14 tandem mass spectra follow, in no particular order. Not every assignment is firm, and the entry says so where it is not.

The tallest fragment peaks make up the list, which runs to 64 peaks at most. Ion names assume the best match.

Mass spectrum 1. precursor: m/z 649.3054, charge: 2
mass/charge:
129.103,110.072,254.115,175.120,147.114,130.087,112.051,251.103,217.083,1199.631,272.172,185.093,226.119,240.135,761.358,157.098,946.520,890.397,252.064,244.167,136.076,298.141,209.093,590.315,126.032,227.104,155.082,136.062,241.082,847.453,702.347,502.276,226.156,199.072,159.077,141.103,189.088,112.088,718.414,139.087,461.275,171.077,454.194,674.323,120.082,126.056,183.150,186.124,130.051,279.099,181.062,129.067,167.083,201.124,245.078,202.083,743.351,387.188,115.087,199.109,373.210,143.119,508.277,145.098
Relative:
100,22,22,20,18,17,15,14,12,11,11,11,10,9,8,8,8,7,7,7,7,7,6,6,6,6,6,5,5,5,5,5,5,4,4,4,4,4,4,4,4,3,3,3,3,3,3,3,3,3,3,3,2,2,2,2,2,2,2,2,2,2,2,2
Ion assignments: 147.114 = y1, 461.275 = y4, 590.315 = y5, 718.414 = y6, 847.453 = y7, 946.520 = y8, 185.093 = b2, 129.103 = y1-H2O, 130.087 = y1-NH3, 508.277 = y9-H3PO4++, 167.083 = b2-H2O, 254.115 = b3-H3PO4, 157.098 = a2, 387.188 = internal-EKE
Candidates:
  SPS[Phospho]VEKESQVK (prob. 0.95)
  S[Phospho]PSVEKESQVK (prob. 0.05)
The doubt is over which residue is modified.
Order not shown by the fragments: S1-P2, S8-V10

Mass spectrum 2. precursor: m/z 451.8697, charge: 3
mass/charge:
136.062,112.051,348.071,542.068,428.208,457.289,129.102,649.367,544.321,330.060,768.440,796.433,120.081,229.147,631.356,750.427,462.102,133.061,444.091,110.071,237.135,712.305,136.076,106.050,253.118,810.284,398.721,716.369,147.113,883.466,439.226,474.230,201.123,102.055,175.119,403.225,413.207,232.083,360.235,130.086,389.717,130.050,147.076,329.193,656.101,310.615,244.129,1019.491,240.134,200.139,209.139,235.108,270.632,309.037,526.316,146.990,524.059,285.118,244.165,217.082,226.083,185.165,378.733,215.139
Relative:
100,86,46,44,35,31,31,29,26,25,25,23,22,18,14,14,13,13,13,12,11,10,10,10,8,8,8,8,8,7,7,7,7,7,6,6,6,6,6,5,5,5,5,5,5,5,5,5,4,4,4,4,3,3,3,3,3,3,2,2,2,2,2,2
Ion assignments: 147.113 = y1, 360.235 = y3, 457.289 = y4, 229.147 = y4++, 544.321 = y5, 716.369 = y7, 237.135 = b2, 810.284 = b7, 129.102 = y1-H2O, 130.086 = y1-NH3, 526.316 = y5-H2O, 1019.491 = y10-H3PO4, 270.632 = b5-H3PO4++, 310.615 = b5-H2O++, 712.305 = b7-H3PO4, 209.139 = a2, 110.071 = imm H, 120.081 = imm F
Candidates:
  HVS[Phospho]FSGDSPGRK (prob. 0.65)
  HVSFS[Phospho]GDSPGRK (prob. 0.30)
The doubt is over which residue is modified.

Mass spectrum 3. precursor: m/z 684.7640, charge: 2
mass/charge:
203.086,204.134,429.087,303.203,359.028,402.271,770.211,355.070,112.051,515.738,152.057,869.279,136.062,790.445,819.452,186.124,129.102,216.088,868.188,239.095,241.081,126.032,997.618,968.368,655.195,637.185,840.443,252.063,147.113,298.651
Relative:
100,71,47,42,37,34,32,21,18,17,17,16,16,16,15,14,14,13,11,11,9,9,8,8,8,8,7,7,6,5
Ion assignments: 147.113 = y1, 204.134 = y2, 303.203 = y3, 402.271 = y4, 241.081 = b2, 868.188 = b7, 129.102 = y1-H2O, 186.124 = y2-H2O, 515.738 = y10-H3PO4++, 770.211 = b7-H3PO4, 869.279 = b8-H3PO4
Candidates:
  [Gln->pyro-Glu]-QEDS[Phospho]DDDVVVGK (prob. 0.99)
Order not shown by the fragments: Q1-E2, D3-D7

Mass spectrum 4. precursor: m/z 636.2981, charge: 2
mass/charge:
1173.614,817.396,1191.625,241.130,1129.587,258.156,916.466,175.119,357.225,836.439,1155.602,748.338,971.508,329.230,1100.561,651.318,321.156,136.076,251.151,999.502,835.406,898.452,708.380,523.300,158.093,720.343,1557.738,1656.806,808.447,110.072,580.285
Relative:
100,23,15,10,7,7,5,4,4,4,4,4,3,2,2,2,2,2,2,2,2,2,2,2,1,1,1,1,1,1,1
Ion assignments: 175.119 = y1, 580.285 = y5, 651.318 = y6, 258.156 = b2, 357.225 = b3, 158.093 = y1-NH3, 321.156 = y2-NH3, 720.343 = y7-H3PO4, 817.396 = y8-H3PO4, 916.466 = y9-H3PO4, 241.130 = b2-NH3, 523.300 = b5-H3PO4, 708.380 = b8-H3PO4, 836.439 = b9-H3PO4, 999.502 = b10-H3PO4, 329.230 = a3, 136.076 = imm Y
Candidates:
  TRVPS[Phospho]AGGQYR (prob. 0.99)
Order not shown by the fragments: T1-R2, P4-S5, G7-Y10

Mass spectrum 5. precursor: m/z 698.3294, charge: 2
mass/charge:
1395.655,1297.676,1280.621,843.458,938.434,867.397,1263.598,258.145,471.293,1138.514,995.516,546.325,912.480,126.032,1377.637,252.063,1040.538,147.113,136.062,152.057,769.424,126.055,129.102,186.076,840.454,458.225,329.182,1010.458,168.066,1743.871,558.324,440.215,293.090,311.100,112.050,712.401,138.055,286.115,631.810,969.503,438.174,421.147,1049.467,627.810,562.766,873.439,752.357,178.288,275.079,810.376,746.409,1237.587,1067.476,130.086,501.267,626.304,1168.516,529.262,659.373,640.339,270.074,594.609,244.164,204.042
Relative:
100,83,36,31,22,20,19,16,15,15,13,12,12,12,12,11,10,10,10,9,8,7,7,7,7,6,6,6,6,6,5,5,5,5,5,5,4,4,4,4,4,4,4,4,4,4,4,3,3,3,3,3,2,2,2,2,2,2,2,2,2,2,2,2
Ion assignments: 147.113 = y1, 546.325 = y5, 810.376 = y7, 867.397 = y8, 938.434 = y9, 1067.476 = y10, 1138.514 = y11, 626.304 = y12++, 258.145 = b3, 329.182 = b4, 458.225 = b5, 529.262 = b6, 129.102 = y1-H2O, 130.086 = y1-NH3, 712.401 = y7-H3PO4, 769.424 = y8-H3PO4, 840.454 = y9-H3PO4, 969.503 = y10-H3PO4, 1049.467 = y10-H2O, 1040.538 = y11-H3PO4, 440.215 = b5-H2O, 752.357 = b9-H3PO4, 501.267 = a6, 1395.655 = precursor
Candidates:
  SGLAEAGPS[Phospho]PSSKK (prob. 0.99)
Order not shown by the fragments: S1-G2, P8-S9, P10-K13

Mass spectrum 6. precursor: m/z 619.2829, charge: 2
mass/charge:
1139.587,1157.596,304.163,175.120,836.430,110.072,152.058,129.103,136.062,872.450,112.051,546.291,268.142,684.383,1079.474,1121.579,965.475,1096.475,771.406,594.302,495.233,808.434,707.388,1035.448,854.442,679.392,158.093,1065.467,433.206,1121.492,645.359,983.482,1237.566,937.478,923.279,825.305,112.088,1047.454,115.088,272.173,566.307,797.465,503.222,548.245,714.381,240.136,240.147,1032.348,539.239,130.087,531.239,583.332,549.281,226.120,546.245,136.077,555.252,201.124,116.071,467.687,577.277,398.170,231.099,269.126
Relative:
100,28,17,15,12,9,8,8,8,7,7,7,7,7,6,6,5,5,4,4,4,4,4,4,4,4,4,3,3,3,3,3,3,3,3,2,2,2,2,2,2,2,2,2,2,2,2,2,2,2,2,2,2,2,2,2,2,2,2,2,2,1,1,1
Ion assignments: 175.120 = y1, 304.163 = y2, 433.206 = y3, 546.291 = y4, 645.359 = y5, 268.142 = b2, 158.093 = y1-NH3, 714.381 = y6-H3PO4, 398.170 = y6-NH3++, 771.406 = y7-H3PO4, 872.450 = y8-H3PO4, 555.252 = y9-NH3++, 495.233 = b5-H3PO4, 594.302 = b6-H3PO4, 707.388 = b7-H3PO4, 836.430 = b8-H3PO4, 965.475 = b9-H3PO4, 240.147 = a2, 1237.566 = precursor, 112.088 = imm R-NH3
Candidates:
  [Gln->pyro-Glu]-QRTGS[Phospho]VIEER (prob. 0.98)
Order not shown by the fragments: Q1-R2, T3-S5

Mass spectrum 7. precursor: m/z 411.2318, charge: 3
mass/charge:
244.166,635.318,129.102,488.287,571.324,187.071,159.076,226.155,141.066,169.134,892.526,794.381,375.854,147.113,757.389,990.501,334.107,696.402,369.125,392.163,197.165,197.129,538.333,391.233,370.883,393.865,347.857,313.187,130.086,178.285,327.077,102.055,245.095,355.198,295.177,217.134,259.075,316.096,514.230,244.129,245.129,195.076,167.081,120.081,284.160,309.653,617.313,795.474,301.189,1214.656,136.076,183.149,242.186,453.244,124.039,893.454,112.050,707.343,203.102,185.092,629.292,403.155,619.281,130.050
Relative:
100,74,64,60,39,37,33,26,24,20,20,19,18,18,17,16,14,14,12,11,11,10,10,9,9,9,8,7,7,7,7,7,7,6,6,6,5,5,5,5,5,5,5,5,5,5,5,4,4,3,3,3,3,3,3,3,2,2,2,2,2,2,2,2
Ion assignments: 147.113 = y1, 244.166 = y2, 707.343 = y6, 794.381 = y7, 893.454 = y8, 990.501 = y9, 242.186 = b2, 129.102 = y1-H2O, 130.086 = y1-NH3, 226.155 = y2-H2O, 313.187 = y3-H3PO4, 538.333 = y5-H3PO4, 619.281 = y5-NH3, 309.653 = y5-H2O++, 696.402 = y7-H3PO4, 795.474 = y8-H3PO4, 892.526 = y9-H3PO4, 284.160 = internal-PVS, 355.198 = internal-PVSA
Candidates:
  KLPVSAPKS[Phospho]PK (prob. 0.98)
Order not shown by the fragments: K1-L2, A6-S9

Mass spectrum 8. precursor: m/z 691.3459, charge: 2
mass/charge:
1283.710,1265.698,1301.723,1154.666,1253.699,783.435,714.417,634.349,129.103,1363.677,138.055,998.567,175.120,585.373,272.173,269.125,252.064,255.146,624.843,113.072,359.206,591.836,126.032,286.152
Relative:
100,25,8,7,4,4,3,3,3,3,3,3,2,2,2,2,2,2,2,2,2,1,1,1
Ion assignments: 175.120 = y1, 272.173 = y2, 359.206 = y3, 585.373 = y5, 714.417 = y6, 286.152 = b2, 255.146 = y2-NH3, 783.435 = y7-H3PO4, 998.567 = y9-H3PO4, 1154.666 = y10-H3PO4, 269.125 = b2-NH3
Candidates:
  ERSKS[Phospho]EILSPR (prob. 0.50)
  ERS[Phospho]KSEILSPR (prob. 0.45)
The doubt is over which residue is modified.

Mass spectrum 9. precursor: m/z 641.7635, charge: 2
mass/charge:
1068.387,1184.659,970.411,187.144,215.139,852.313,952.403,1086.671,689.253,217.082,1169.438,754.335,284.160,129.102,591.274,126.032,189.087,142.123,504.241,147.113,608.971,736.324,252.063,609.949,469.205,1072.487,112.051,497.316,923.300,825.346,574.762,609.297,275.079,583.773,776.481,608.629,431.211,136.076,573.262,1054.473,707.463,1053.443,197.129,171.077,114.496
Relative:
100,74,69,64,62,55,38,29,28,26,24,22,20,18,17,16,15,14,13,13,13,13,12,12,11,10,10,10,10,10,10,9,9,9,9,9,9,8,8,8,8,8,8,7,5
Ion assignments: 147.113 = y1, 689.253 = y6, 852.313 = y7, 1068.387 = y9, 1169.438 = y10, 215.139 = b2, 431.211 = b4, 129.102 = y1-H2O, 504.241 = y5-H3PO4, 591.274 = y6-H3PO4, 754.335 = y7-H3PO4, 970.411 = y9-H3PO4, 197.129 = b2-H2O, 284.160 = b3-H2O, 187.144 = a2, 171.077 = internal-TS-H2O, 189.087 = internal-TS, 217.082 = internal-SE, 136.076 = imm Y
Candidates:
  LTSEYSSSNS[Phospho]K (prob. 0.45)
  LTSEYSSS[Phospho]NSK (prob. 0.30)
  LTSEYSS[Phospho]SNSK (prob. 0.20)
The doubt is over which residue is modified.

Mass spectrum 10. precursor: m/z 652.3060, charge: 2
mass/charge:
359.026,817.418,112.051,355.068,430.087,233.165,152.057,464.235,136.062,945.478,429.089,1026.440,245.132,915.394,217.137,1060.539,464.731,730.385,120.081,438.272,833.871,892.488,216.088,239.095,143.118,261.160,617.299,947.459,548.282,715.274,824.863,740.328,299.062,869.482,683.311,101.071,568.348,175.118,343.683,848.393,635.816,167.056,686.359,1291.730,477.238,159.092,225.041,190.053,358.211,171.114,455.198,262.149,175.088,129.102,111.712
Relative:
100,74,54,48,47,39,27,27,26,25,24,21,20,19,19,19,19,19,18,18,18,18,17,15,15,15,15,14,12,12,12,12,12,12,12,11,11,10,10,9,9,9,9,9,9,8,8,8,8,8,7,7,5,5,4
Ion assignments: 175.118 = y1, 262.149 = y2, 477.238 = y4, 548.282 = y5, 715.274 = y6, 915.394 = y8, 261.160 = b2, 617.299 = y6-H3PO4, 730.385 = y7-H3PO4, 817.418 = y8-H3PO4, 945.478 = y9-H3PO4, 1026.440 = y9-NH3, 233.165 = a2, 101.071 = imm Q, 120.081 = imm F
Candidates:
  LFQSLS[Phospho]ANTSR (prob. 0.99)
Order not shown by the fragments: L1-F2, S4-L5, N8-T9

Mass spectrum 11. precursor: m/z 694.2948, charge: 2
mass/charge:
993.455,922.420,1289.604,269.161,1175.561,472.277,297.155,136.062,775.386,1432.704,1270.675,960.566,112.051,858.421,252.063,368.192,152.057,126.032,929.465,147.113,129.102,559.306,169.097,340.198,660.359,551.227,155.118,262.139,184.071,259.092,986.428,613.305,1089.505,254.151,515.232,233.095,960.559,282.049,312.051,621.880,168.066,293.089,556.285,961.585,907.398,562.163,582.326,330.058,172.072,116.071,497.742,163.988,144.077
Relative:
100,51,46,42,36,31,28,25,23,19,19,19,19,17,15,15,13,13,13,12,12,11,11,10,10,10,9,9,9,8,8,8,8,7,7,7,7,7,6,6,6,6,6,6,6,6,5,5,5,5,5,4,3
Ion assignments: 147.113 = y1, 262.139 = y2, 472.277 = y4, 559.306 = y5, 660.359 = y6, 775.386 = y7, 922.420 = y8, 993.455 = y9, 282.049 = b3, 129.102 = y1-H2O, 858.421 = y8-CH4SO, 1089.505 = y10-NH3, 1175.561 = y11-H3PO4, 184.071 = b3-H3PO4, 297.155 = b4-H3PO4, 368.192 = b5-H3PO4, 515.232 = b6-H3PO4
Candidates:
  GGS[Phospho]IAM[Oxidation]DTSPLDK (prob. 0.99)
Order not shown by the fragments: G1-S3, P10-L11

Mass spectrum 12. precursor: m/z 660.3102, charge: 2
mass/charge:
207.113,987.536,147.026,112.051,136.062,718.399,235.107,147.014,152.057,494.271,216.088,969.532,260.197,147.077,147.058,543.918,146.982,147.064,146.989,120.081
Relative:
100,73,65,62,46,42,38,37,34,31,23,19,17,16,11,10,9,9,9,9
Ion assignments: 260.197 = y2, 718.399 = y6, 235.107 = b2, 987.536 = y9-H3PO4, 494.271 = y9-H3PO4++, 207.113 = a2, 120.081 = imm F
Candidates:
  SFSS[Phospho]LTDIELK (prob. 0.55)
  SFS[Phospho]SLTDIELK (prob. 0.35)
The doubt is over which residue is modified.

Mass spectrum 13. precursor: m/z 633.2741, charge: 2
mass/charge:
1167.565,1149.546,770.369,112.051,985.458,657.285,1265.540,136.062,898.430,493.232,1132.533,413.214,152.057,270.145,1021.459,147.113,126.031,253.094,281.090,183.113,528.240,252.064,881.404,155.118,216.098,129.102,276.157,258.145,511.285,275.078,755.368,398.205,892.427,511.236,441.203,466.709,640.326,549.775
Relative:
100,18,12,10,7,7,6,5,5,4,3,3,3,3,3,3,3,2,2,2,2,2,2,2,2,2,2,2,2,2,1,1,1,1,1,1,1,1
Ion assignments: 147.113 = y1, 276.157 = y2, 413.214 = y3, 528.240 = y4, 657.285 = y5, 770.369 = y6, 898.430 = y7, 985.458 = y8, 493.232 = y8++, 549.775 = y9++, 281.090 = b2, 129.102 = y1-H2O, 258.145 = y2-H2O, 881.404 = y7-NH3, 441.203 = y7-NH3++, 183.113 = b2-H3PO4, 270.145 = b3-H3PO4, 398.205 = b4-H3PO4, 511.285 = b5-H3PO4, 640.326 = b6-H3PO4, 1021.459 = b9-H3PO4, 511.236 = b9-H3PO4++, 253.094 = a2, 1265.540 = precursor
Candidates:
  S[Phospho]LSQLEDHEK (prob. 0.99)
Order not shown by the fragments: none

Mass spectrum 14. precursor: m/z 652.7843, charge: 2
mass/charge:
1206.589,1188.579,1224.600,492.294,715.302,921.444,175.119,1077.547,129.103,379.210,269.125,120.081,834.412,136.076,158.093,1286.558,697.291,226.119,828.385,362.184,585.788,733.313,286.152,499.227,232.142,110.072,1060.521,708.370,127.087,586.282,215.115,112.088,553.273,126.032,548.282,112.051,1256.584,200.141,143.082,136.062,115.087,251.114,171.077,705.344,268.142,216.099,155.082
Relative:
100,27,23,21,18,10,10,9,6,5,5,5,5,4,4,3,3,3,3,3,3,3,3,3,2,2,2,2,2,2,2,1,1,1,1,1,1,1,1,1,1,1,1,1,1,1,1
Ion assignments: 175.119 = y1, 232.142 = y2, 379.210 = y3, 492.294 = y4, 708.370 = y6, 286.152 = b2, 158.093 = y1-NH3, 215.115 = y2-NH3, 362.184 = y3-NH3, 834.412 = y8-H3PO4, 921.444 = y9-H3PO4, 1077.547 = y10-H3PO4, 268.142 = b2-H2O, 269.125 = b2-NH3, 499.227 = b5-H3PO4, 715.302 = b7-H3PO4, 828.385 = b8-H3PO4, 112.088 = imm R-NH3, 120.081 = imm F
Candidates:
  ERSGS[Phospho]TDIFGR (prob. 0.80)
  ERS[Phospho]GSTDIFGR (prob. 0.15)
The doubt is over which residue is modified.

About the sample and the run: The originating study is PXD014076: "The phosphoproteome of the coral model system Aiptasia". The biological material was derived from Exaiptasia diaphana. Peptides were generated by digestion with trypsin. The peak lists were processed by MaxQuant, which moves fragments of known charge to their 1+ m/z.